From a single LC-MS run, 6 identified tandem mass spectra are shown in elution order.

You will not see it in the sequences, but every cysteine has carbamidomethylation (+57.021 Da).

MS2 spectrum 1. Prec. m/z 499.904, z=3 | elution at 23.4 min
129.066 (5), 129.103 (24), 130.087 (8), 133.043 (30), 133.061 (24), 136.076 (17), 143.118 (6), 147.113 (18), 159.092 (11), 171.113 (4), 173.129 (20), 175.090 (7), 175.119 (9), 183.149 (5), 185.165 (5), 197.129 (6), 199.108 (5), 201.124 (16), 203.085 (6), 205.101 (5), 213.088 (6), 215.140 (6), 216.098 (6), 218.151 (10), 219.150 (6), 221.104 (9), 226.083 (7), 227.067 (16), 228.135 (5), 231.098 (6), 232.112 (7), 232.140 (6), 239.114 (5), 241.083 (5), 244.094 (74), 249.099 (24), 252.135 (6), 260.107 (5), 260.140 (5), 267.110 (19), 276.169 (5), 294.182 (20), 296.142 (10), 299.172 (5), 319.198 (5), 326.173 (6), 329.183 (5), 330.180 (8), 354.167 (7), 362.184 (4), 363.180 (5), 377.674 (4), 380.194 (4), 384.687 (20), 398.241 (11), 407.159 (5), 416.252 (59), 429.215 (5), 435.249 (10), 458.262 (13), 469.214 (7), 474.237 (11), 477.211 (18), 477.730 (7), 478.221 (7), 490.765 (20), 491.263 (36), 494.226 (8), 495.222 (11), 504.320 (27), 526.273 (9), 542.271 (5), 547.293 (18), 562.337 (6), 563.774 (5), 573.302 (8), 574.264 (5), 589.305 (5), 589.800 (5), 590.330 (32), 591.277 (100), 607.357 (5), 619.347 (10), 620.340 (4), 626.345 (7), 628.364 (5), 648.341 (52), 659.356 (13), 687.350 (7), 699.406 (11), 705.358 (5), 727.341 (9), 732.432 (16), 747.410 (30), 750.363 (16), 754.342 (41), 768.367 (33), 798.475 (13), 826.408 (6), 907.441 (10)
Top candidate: EELATWPEHETR (prob. 0.90)
PTMs: none; Elemental formula: C65H96N18O23; Theoretical neutral mass: 1496.6896 Da; Precursor neutral mass: 1496.690 Da
Marked peaks: 159.09 (imm(W)) | 175.12 (y1) | 231.10 (a2) | 241.08 (b2-18) | 276.17 (y2) | 354.17 (b3-18) | 384.69 (y6(2+)) | 469.21 (y7-17(2+)) | 477.73 (y7(2+)) | 494.23 (precursor-17(3+)) | 542.27 (y4) | 563.77 (y9(2+)) | 750.36 (y6-18) | 768.37 (y6)
Further peaks fit a co-eluting peptide: KYAQVCVTMPTAK (3+), giving 147.11 (y1) | 218.15 (y2) | 319.20 (y3) | 416.25 (y4) | 491.26 (b4) | 547.29 (y5) | 590.33 (b5) | 648.34 (y6) | 747.41 (y7) | 907.44 (y8)

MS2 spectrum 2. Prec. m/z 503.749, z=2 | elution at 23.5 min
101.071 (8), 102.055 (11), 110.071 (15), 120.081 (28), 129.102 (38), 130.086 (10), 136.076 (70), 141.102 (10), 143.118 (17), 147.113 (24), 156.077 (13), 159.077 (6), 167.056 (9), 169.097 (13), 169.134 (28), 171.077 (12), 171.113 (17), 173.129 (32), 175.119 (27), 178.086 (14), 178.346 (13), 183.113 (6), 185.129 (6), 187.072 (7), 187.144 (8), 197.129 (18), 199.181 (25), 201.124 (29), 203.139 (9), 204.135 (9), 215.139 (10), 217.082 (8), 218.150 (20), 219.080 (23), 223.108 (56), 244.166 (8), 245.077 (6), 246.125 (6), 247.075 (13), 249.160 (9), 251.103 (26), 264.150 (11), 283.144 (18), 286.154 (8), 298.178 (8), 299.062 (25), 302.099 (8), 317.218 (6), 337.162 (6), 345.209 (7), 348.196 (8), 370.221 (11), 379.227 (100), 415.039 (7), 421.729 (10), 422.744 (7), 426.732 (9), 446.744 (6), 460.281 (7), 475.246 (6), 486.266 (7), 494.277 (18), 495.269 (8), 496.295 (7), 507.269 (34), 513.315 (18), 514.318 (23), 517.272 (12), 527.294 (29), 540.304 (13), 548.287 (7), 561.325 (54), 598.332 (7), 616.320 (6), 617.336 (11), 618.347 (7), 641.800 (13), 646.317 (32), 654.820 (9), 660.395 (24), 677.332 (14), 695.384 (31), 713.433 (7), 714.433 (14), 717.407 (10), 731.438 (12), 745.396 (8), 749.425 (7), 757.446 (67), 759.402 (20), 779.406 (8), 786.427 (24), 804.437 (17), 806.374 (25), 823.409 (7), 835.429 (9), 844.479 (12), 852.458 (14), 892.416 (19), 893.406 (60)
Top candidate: ISEEEMLR (prob. 0.90)
PTMs: none; Elemental formula: C41H71N11O16S; Theoretical neutral mass: 1005.4801 Da; Precursor neutral mass: 1005.483 Da
Marked peaks: 102.06 (imm(E)) | 173.13 (a2) | 175.12 (y1) | 183.11 (b2-18) | 201.12 (b2) | 548.29 (y4) | 677.33 (y5) | 806.37 (y6) | 893.41 (y7)
Further peaks fit a co-eluting peptide: YSPVTLEAK (2+), giving 147.11 (y1) | 218.15 (y2) | 251.10 (b2) | 460.28 (y4) | 561.33 (y5) | 660.40 (y6) | 757.45 (y7) | 844.48 (y8)

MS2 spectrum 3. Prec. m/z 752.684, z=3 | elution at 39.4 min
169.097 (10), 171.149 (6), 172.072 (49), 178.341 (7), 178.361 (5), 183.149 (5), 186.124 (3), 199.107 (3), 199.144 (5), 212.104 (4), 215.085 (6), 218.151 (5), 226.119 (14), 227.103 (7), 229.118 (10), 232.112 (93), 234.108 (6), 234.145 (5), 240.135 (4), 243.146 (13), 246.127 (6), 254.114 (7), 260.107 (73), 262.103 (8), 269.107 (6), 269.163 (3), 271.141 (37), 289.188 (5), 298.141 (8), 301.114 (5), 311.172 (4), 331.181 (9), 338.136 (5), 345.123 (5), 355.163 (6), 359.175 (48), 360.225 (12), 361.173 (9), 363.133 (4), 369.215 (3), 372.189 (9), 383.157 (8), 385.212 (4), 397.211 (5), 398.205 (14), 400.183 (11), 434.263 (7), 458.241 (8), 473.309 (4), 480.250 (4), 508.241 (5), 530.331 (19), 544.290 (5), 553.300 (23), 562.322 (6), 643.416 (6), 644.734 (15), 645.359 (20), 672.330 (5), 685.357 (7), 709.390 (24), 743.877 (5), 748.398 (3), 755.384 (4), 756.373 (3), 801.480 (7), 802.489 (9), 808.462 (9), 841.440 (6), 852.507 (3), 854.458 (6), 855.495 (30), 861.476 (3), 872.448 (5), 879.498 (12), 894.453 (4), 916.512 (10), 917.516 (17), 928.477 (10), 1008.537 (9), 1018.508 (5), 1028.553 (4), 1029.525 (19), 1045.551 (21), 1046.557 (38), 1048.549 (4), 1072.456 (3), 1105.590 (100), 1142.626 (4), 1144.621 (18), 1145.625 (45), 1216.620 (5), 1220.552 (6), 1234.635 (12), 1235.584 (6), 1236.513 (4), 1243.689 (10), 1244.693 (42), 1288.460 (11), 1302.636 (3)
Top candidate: HMIEDDCTDNGIPLPNVTSK (prob. 0.90)
PTMs: only the fixed ones; Elemental formula: C93H150N26O35S2; Theoretical neutral mass: 2255.0198 Da; Precursor neutral mass: 2255.030 Da
Marked peaks: 234.15 (y2) | 269.11 (b2) | 434.26 (y4) | 644.73 (b11(2+)) | 645.36 (y6) | 855.50 (y8) | 1288.46 (b11)
Further peaks fit a co-eluting peptide: CVVVEDSAIGLAAAK (2+), giving 218.15 (y2) | 260.11 (b2) | 289.19 (y3) | 359.18 (b3) | 360.23 (y4) | 458.24 (b4) | 473.31 (y5) | 530.33 (y6) | 643.42 (y7) | 801.48 (y9) | 916.51 (y10) | 1045.55 (y11) | 1144.62 (y12) | 1243.69 (y13)

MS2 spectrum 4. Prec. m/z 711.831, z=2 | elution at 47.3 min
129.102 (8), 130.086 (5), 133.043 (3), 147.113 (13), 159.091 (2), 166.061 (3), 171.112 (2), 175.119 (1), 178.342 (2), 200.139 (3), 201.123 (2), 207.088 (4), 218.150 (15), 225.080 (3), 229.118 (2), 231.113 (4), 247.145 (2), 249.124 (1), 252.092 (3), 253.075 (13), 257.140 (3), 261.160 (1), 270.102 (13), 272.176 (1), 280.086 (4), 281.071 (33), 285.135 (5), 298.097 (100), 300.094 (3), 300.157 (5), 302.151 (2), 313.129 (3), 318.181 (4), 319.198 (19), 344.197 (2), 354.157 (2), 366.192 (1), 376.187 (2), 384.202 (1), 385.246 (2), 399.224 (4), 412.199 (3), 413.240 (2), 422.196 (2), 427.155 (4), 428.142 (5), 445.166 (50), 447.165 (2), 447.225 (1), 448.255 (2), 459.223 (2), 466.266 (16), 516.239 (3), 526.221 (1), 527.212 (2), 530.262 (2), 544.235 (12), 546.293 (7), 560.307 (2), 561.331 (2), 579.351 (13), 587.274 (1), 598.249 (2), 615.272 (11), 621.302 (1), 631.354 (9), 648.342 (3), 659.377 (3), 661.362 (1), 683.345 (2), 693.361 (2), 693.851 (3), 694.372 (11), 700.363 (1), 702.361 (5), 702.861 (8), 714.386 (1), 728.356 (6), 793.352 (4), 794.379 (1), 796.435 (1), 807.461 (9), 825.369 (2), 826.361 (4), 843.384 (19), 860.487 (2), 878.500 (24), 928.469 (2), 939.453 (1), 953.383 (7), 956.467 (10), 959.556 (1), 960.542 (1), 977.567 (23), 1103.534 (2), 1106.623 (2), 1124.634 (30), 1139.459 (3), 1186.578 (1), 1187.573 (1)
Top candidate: GILWCGDVTMDR (prob. 0.90)
PTMs: only the fixed ones; Elemental formula: C60H95N17O19S2; Theoretical neutral mass: 1421.6432 Da; Precursor neutral mass: 1421.647 Da
Marked peaks: 133.04 (imm(C(cam))) | 159.09 (imm(W)) | 171.11 (b2) | 175.12 (y1) | 621.30 (y5) | 793.35 (y7) | 953.38 (y8) | 1139.46 (y9)
Further peaks fit a co-eluting peptide: CHFVAIDIFTAK (2+), giving 147.11 (y1) | 218.15 (y2) | 298.10 (b2) | 319.20 (y3) | 445.17 (b3) | 466.27 (y4) | 544.24 (b4) | 579.35 (y5) | 615.27 (b5) | 694.37 (y6) | 728.36 (b6) | 807.46 (y7) | 843.38 (b7) | 878.50 (y8) | 956.47 (b8) | 977.57 (y9) | 1103.53 (b9) | 1124.63 (y10)

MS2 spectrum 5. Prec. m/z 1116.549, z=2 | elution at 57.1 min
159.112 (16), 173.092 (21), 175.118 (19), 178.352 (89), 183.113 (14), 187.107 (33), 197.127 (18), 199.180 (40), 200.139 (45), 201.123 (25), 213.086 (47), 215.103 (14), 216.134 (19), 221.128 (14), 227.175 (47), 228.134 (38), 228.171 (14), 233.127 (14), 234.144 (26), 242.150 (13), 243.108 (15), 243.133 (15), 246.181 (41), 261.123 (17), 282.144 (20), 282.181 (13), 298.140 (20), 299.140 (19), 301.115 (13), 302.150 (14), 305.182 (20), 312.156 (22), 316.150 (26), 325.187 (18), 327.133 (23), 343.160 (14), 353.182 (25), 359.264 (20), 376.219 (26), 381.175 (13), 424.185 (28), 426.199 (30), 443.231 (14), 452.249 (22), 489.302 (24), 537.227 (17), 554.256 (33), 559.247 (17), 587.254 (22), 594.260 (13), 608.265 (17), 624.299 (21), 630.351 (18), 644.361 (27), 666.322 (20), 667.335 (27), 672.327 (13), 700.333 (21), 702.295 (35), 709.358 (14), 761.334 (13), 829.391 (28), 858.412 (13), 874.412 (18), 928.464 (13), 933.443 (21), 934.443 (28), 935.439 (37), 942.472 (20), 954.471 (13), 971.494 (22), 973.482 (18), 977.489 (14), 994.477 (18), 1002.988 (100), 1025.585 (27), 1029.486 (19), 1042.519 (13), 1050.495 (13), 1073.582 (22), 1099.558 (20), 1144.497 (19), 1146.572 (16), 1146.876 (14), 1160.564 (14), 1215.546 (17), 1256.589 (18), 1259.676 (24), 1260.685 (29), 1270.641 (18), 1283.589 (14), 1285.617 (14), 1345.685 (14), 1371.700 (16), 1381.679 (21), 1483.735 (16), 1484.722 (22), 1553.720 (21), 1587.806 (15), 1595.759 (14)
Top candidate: NLPPSAVGDSGNFDAMGLLAASK (prob. 0.90)
PTMs: none; Elemental formula: C96H154N26O33S; Theoretical neutral mass: 2231.0892 Da; Precursor neutral mass: 2231.083 Da
Marked peaks: 200.14 (a2) | 216.13 (y2-18) | 228.13 (b2) | 234.14 (y2) | 305.18 (y3) | 325.19 (b3) | 376.22 (y4) | 489.30 (y5) | 994.48 (y21-17(2+)) | 1002.99 (y21(2+)) | 1256.59 (b13) | 1381.68 (y14) | 1553.72 (y16)

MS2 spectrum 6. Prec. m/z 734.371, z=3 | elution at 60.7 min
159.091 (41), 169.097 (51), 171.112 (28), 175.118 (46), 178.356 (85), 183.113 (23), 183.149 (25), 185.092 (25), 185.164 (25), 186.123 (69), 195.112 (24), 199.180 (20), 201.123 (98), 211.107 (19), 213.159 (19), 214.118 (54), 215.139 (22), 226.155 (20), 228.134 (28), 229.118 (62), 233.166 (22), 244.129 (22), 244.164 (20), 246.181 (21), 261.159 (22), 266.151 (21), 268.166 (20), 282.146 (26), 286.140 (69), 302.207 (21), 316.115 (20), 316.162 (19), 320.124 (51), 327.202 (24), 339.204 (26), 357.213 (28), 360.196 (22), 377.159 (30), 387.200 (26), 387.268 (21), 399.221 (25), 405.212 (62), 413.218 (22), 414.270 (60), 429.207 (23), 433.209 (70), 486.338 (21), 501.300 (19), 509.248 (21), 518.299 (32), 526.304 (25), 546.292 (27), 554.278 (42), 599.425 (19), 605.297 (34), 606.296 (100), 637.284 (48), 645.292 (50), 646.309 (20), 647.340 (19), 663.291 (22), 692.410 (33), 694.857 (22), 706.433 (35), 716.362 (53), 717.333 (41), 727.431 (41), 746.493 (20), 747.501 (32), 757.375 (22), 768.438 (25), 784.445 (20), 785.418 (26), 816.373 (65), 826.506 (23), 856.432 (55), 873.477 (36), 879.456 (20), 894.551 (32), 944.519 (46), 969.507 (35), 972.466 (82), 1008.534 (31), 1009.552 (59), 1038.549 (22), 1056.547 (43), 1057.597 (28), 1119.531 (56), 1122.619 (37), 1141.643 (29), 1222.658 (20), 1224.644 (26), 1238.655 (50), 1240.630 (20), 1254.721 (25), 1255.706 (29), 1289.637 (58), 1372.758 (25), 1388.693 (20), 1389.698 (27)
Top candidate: IDGVEGEIVGLFGVFDGHGGAR (prob. 0.99)
PTMs: none; Elemental formula: C98H149N27O31; Theoretical neutral mass: 2200.0913 Da; Precursor neutral mass: 2200.091 Da
Marked peaks: 175.12 (y1) | 201.12 (a2) | 211.11 (b2-18) | 229.12 (b2) | 286.14 (b3) | 316.12 (int(EGE)) | 320.12 (int(FDG)) | 360.20 (y4) | 399.22 (int(GEIV)) | 554.28 (y6) | 694.86 (y14(2+)) | 816.37 (y8) | 972.47 (y10) | 1119.53 (y11) | 1289.64 (y13) | 1388.69 (y14) | 1389.70 (y14 13C)

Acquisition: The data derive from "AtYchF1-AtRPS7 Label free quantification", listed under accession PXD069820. Organism: Arabidopsis thaliana. Protease used: trypsin. Mass spectrometer Orbitrap Fusion Lumos, fragmentation HCD.